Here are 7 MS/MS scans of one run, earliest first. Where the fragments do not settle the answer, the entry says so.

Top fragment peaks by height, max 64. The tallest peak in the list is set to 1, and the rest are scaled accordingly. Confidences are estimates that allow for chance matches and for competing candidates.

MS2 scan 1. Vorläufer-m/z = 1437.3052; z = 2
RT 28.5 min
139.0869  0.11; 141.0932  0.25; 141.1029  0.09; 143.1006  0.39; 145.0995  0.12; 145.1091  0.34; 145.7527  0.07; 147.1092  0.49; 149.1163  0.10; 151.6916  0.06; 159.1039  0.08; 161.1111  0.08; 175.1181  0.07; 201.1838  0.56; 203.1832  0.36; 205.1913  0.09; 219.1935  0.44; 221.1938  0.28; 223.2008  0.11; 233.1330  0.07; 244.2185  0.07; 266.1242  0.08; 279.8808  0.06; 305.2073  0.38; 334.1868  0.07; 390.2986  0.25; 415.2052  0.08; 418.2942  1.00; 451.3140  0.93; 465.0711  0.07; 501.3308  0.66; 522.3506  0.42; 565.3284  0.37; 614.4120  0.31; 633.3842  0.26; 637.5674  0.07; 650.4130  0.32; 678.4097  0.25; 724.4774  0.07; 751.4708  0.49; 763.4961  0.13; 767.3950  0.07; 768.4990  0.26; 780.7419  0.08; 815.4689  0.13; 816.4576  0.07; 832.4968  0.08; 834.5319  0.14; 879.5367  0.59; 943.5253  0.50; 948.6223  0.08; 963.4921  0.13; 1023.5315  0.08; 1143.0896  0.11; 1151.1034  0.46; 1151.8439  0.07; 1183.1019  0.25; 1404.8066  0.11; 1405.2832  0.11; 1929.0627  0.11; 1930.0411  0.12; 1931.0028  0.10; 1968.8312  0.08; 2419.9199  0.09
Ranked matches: {"(+304.21)-IM(+15.99)IHQPLGGAQGQASDIAIQAK(+304.21) at M+2": "moderate", "(+304.21)-IM(+15.99)IHQPLGGAQGQ(+0.98)ASDIAIQAK(+304.21) at M+1": "very weak", "(+304.21)-IM(+15.99)IHQPLGGAQ(+0.98)GQASDIAIQAK(+304.21) at M+1": "very weak"}
Deamidation and a 13C precursor both add about 1 Da.
Matched peaks, taking the likeliest candidate:
390.2986 a1
418.2942 b1
451.3140 y1
501.3308 b2-64
522.3506 y2
565.3284 b2
614.4120 b3-64
633.3842 y3-17
650.4130 y3
678.4097 b3
751.4708 b4-64
763.4961 y4
815.4689 b4
834.5319 y5
943.5253 b5
1929.0627 y17

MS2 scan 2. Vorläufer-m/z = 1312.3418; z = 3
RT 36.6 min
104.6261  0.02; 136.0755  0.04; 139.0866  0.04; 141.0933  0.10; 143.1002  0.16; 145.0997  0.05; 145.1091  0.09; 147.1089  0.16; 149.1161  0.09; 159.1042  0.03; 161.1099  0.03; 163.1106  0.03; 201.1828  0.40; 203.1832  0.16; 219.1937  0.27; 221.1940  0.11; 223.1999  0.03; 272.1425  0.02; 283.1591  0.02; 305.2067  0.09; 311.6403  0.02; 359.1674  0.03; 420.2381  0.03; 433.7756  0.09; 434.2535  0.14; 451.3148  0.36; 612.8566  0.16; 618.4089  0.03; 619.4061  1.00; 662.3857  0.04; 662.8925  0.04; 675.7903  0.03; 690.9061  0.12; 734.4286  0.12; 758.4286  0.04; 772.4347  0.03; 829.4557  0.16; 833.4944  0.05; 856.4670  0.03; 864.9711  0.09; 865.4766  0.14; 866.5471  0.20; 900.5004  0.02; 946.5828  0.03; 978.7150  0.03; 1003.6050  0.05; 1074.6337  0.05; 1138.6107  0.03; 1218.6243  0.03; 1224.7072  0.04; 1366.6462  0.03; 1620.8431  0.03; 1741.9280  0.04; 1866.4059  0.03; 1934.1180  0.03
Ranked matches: {"(+304.21)-EK(+304.21)PFNVGYNAATGEFSDM(+15.99)FEAGIVDPAK(+304.21) at M+2": "very strong"}
Matched intensity: 58%
Matched peaks:
136.0755 imm(Y)
359.1674 int(PFN)
433.7756 b2^2
434.2535 b1
451.3148 y1
612.8566 b5^2
619.4061 y3
662.3857 b6^2
662.8925 b6^2 M+1
690.9061 b7^2
734.4286 y4
772.4347 b8^2
829.4557 b9^2
833.4944 y5
856.4670 b10-17^2
864.9711 b10^2
865.4766 b10^2 M+1
866.5471 b2
900.5004 b11^2
946.5828 y6
1003.6050 y7
1074.6337 y8
1218.6243 b17^2
1224.7072 b5

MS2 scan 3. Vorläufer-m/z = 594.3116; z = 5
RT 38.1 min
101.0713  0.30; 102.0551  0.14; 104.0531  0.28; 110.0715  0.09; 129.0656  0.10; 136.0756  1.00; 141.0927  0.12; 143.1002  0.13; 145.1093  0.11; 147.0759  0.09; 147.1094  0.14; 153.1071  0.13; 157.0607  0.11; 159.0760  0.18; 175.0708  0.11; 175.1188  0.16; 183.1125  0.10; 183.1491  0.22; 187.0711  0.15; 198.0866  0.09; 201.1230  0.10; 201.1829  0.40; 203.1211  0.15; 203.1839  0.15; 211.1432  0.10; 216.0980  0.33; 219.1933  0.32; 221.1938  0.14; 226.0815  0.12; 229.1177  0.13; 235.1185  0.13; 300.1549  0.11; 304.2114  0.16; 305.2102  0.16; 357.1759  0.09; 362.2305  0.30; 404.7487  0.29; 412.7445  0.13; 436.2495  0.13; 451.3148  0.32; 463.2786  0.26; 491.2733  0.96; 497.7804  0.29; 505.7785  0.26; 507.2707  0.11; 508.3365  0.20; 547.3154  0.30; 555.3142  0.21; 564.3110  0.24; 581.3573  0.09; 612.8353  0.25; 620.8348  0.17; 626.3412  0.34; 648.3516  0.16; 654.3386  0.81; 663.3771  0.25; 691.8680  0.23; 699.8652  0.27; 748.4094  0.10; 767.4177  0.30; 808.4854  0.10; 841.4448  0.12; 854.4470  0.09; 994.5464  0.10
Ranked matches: {"(+304.21)-GEYLSSSQLDALSAM(+15.99)VADSNK(+304.21)R at M+1": "strong"}
Matched intensity: 61%
Matched peaks:
101.0713 imm(Q)
102.0551 imm(E)
104.0531 imm(M)
136.0756 imm(Y)
147.0759 int(SS-28)
157.0607 int(SS-18)
159.0760 int(SA)
175.0708 int(SS)
175.1188 y1
183.1125 int(LS-18)
187.0711 int(DA)
198.0866 int(SQ-18)
201.1230 int(LS)
216.0980 int(SQ)
229.1177 int(LD)
300.1549 int(LDA)
304.2114 y2^2
305.2102 tag ion
357.1759 int(QLD)
362.2305 b1
404.7487 y4^2
463.2786 a2
491.2733 b2
497.7804 y6^2
547.3154 y7^2
620.8348 y8^2
626.3412 a3
654.3386 b3
699.8652 y10^2
767.4177 b4
808.4854 y4
854.4470 b5
994.5464 y6

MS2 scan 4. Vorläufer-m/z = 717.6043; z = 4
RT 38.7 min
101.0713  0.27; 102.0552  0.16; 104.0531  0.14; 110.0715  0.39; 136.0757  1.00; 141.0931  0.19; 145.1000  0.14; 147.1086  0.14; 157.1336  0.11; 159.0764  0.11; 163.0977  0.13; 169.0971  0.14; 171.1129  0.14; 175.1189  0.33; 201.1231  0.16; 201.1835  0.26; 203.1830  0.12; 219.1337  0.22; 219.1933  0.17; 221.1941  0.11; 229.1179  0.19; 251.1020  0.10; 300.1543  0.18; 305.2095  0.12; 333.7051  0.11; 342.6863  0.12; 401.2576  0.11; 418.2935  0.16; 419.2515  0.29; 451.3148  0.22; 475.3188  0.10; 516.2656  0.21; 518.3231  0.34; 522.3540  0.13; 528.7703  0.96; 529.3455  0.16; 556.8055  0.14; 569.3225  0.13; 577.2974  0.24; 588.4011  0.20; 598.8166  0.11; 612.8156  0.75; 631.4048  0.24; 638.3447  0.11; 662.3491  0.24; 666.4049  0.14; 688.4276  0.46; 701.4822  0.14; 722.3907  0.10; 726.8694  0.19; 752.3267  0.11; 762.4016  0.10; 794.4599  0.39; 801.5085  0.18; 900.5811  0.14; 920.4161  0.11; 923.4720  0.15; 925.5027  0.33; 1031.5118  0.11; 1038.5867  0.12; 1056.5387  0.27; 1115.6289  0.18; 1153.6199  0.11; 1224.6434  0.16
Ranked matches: {"(+304.21)-ANHGLSGDPAVEANSYIDYAIN(+0.98)ALS": "weak", "(+304.21)-ANHGLSGDPAVEAN(+0.98)SYIDYAINALS": "very weak", "(+304.21)-ANHGLSGDPAVEANSYIDYAINALS at M+1": "very weak"}
Deamidation and a 13C precursor both add about 1 Da.
Matched peaks, taking the likeliest candidate:
102.0552 imm(E)
110.0715 imm(H)
136.0757 imm(Y)
201.1231 y2-18
219.1337 y2
300.1543 int(AVE)
305.2095 tag ion
342.6863 b4^2
528.7703 b8^2
577.2974 b9^2
612.8156 b10^2
662.3491 b11^2
726.8694 b12^2
1056.5387 b8

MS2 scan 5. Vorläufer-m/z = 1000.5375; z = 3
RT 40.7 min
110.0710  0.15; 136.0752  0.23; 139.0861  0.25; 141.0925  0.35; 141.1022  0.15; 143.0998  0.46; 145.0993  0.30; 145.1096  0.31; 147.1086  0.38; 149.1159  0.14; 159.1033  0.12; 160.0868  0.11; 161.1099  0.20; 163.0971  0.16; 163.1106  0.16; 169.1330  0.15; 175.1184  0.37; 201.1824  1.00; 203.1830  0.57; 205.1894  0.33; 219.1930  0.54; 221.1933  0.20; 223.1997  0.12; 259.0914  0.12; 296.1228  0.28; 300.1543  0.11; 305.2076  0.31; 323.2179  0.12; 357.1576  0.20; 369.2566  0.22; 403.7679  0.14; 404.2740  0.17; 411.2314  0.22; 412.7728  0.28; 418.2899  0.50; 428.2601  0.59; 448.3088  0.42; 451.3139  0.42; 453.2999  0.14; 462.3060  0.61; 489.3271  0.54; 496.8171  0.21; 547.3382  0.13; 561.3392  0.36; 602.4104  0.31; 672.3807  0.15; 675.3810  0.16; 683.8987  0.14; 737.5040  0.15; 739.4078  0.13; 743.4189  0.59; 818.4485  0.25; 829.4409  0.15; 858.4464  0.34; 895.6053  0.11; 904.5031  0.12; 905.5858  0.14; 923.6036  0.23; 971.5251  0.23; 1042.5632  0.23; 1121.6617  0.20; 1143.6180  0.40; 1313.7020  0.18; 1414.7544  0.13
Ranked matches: {"(+304.21)-K(+304.21)SVC(+57.02)EPM(+15.99)QTGITAIDAMIPVGR at M+1": "very strong"}
Matched intensity: 34%
Matched peaks:
175.1184 y1
300.1543 int(AID)
305.2076 tag ion
369.2566 b1^2
403.7679 b2-18^2
411.2314 y4-17
412.7728 b2^2
428.2601 y4
453.2999 b3-18^2
462.3060 b3^2
672.3807 y6
737.5040 b1
743.4189 y7
858.4464 y8
895.6053 a3
905.5858 b3-18
923.6036 b3
971.5251 y9
1042.5632 y10
1143.6180 y11
1313.7020 y13
1414.7544 y14

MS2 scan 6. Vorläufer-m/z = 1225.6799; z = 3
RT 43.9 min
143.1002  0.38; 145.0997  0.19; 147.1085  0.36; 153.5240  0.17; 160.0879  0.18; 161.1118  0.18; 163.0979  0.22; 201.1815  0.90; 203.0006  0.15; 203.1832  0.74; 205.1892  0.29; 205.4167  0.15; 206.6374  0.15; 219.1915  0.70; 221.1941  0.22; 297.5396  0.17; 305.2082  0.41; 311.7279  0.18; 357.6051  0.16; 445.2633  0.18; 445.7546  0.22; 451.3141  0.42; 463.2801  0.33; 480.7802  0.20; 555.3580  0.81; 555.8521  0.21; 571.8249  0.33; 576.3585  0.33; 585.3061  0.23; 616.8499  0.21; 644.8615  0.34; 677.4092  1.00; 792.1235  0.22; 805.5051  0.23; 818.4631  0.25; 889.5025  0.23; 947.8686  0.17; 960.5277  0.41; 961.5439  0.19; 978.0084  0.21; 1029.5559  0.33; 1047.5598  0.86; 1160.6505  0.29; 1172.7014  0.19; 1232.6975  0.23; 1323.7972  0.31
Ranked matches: {"(+304.21)-SALQNAASIAGM(+15.99)VLTTEC(+57.02)IVVDK(+304.21)PEK(+304.21) at M+1": "strong"}
Matched intensity: 42%
Matched peaks:
305.2082 tag ion
445.2633 b2-18
451.3141 y1
463.2801 b2
555.3580 y4^2
576.3585 b3
677.4092 y3
818.4631 b5
889.5025 b6
960.5277 b7
1029.5559 b8-18
1047.5598 b8
1160.6505 b9
1323.7972 y6

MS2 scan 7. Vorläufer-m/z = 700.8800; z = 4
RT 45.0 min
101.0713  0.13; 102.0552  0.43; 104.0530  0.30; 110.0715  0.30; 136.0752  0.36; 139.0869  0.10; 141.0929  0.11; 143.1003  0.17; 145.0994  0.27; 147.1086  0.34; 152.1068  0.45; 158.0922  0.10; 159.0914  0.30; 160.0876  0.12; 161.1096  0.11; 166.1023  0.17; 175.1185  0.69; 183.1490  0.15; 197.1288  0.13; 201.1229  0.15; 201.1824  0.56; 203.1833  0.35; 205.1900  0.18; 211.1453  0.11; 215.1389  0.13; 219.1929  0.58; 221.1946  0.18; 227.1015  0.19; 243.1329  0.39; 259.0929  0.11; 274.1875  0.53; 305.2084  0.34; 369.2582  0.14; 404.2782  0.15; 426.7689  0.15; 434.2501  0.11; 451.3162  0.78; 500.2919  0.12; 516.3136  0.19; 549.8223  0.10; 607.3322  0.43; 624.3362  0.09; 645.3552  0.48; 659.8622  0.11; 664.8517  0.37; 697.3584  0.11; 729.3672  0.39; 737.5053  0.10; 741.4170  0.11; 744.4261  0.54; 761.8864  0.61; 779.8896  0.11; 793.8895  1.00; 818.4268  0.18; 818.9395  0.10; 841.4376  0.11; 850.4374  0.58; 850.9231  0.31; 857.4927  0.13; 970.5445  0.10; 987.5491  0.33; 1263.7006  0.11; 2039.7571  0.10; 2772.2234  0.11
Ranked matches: {"(+304.21)-K(+304.21)DM(+15.99)VDDEELLELVELEVR at M+2": "very strong"}
Matched intensity: 48%
Matched peaks:
102.0552 imm(E)
104.0530 imm(M)
158.0922 y1-17
175.1185 y1
215.1389 int(EL-28)
243.1329 int(EL)
259.0929 int(EE)
274.1875 y2
305.2084 tag ion
369.2582 b1^2
426.7689 b2^2
500.2919 b3^2
516.3136 y4
549.8223 b4^2
607.3322 b5^2
645.3552 y5
664.8517 b6^2
729.3672 b7^2
737.5053 b1
744.4261 y6
793.8895 b8^2
841.4376 b9-18^2
850.4374 b9^2
850.9231 y14^2
857.4927 y7

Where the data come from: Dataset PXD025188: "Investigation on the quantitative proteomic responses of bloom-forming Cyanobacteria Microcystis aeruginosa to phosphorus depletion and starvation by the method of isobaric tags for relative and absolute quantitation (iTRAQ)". This one is from Microcystis aeruginosa. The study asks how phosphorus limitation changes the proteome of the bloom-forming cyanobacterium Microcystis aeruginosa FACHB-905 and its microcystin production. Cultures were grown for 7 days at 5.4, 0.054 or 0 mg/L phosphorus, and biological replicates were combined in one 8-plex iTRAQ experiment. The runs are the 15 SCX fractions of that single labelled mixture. Sample conditions: strain: FACHB-905; material: cells; medium: BG-11 with varied phosphorus; time: 7 days; mixed conditions: phosphorus 5.4 mg/L (2 replicates), 0.054 mg/L (3 replicates), 0 mg/L (3 replicates); fraction: SCX fraction 10. Digestion enzyme: trypsin. The instrument was Q Exactive HF, and the fragmentation method was HCD.